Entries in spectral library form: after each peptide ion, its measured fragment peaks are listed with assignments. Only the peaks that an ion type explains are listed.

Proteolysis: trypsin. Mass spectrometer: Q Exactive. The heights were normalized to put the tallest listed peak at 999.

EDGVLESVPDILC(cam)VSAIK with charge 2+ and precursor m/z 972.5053
147.1127 64 y1
157.0972 43 int(GV)
215.1392 50 int(LE-28)
227.0662 72 b2-18
243.1342 320 int(LE)
272.1243 161 int(DGV)
302.0981 314 b3
312.1551 88 int(VPD)
326.1709 49 int(PDI)
373.1717 302 a4
383.1559 281 b4-18
401.1664 216 b4
418.2657 158 y4
439.2551 162 int(PDIL)
496.2399 205 b5-18
517.3326 52 y5
677.3644 67 y6
712.3149 44 b7-18
903.5331 63 y8
1115.6128 999 y10
1214.6746 62 y11
1301.7113 100 y12
1430.7565 61 y13
1543.8286 62 y14
1544.8373 96 y14 iso1
Est. probability: 99%

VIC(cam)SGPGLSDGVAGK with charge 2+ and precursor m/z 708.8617
133.0433 447 imm C(cam)
185.1653 999 a2
204.1345 137 y2
213.1597 244 b2
275.1719 142 y3
431.2626 220 y5
633.3192 177 y7
900.4775 145 y10
957.5013 247 y11
1044.5280 108 y12
1204.5630 131 y13
Est. probability: 99%